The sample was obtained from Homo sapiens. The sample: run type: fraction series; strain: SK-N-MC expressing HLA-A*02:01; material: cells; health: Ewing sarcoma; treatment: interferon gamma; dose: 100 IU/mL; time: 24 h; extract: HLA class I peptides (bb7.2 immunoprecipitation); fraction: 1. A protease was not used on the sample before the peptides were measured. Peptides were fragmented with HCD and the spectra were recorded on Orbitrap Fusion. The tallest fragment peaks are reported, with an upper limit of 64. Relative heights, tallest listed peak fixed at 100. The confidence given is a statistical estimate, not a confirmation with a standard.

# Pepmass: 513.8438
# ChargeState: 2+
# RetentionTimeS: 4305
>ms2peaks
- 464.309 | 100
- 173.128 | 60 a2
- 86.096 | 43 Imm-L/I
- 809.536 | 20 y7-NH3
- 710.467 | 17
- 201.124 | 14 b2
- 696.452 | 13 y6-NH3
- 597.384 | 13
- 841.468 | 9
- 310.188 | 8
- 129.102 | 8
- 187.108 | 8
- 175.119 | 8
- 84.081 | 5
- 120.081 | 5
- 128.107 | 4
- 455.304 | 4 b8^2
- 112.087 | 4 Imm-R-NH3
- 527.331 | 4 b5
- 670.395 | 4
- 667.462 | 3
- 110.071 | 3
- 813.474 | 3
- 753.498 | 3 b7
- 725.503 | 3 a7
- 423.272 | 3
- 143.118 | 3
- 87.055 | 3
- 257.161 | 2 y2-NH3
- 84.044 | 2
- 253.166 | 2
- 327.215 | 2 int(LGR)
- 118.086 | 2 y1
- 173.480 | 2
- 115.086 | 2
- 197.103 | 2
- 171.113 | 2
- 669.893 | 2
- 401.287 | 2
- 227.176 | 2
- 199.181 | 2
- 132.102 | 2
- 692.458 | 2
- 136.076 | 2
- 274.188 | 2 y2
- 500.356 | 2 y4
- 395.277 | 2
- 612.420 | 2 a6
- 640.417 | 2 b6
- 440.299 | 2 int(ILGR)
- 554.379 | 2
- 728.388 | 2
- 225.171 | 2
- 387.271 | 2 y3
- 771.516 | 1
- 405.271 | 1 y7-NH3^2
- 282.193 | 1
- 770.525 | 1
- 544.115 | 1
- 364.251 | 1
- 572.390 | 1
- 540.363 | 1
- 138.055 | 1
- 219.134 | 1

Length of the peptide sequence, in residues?
Number of residues: 9.

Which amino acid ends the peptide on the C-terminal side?
V, valine.

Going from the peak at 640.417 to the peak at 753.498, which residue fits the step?
The difference is 113.081, which corresponds to leucine or isoleucine (L/I), residue mass 113.084.

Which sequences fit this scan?
1. SILGRIIRV [confident]

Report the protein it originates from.
Terminal nucleotidyltransferase 4B (TENT4B, Q8NDF8), residues 409 to 417.